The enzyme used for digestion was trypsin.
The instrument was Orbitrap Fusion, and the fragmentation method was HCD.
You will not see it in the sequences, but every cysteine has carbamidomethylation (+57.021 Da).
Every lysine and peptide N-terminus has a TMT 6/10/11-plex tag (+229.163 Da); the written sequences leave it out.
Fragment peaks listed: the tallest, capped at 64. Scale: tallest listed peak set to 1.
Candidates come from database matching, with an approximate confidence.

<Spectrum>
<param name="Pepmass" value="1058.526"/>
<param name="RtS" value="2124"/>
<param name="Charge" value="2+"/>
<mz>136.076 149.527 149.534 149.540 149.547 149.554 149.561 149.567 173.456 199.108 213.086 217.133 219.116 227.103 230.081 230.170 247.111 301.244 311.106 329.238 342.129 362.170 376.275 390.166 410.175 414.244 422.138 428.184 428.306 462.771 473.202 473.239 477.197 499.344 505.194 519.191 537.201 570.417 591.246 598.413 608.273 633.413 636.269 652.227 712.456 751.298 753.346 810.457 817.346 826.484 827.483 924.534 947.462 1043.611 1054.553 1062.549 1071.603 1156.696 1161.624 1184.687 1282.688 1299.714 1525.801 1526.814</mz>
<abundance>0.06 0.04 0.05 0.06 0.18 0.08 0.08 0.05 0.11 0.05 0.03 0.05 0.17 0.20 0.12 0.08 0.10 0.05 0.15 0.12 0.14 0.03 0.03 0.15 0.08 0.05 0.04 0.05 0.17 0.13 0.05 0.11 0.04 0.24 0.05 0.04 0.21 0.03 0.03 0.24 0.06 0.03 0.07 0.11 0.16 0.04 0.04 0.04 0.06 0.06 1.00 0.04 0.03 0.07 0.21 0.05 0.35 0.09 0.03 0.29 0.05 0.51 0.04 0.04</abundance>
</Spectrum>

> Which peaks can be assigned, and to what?
immonium Y at 136.076, internal PE-28 at 199.108, internal DP at 213.086, internal M(ox)V-28 at 219.116, internal PE at 227.103, whole tag at 230.170, internal M(ox)V at 247.111, a1 at 301.244, internal YM(ox) at 311.106, b1 at 329.238, internal DPE at 342.129, internal PEY at 390.166, y3-18 at 410.175, y3 at 428.184, b2 at 428.306, internal DPFI at 473.239, b3 at 499.344, internal DPEY at 505.194, internal PEYM(ox) at 537.201, a4 at 570.417, y4 at 591.246, b4 at 598.413, internal PEYM(ox)V at 636.269, b5 at 712.456, y6-64 at 753.346, b6-17 at 810.457, y6 at 817.346, b6 at 827.483, b7 at 924.534, a8 at 1043.611, b8 at 1071.603, a9 at 1156.696, b9 at 1184.687, b10-17 at 1282.688, b10 at 1299.714, b12 at 1525.801, b12 isotope at 1526.814

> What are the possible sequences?
VVAVNDPFIDPEYM(ox)VY
Confidence in the match: 99%
Lower-ranked matches: none close

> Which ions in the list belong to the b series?
b1, b2, b3, b4, b5, b6, b7, b8, b9, b10 and b12.

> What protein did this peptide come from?
Glyceraldehyde-3-phosphate dehydrogenase, testis-specific (GAPDHS, O14556), residues 101 to 116.

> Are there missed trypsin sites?
Missed sites: 0.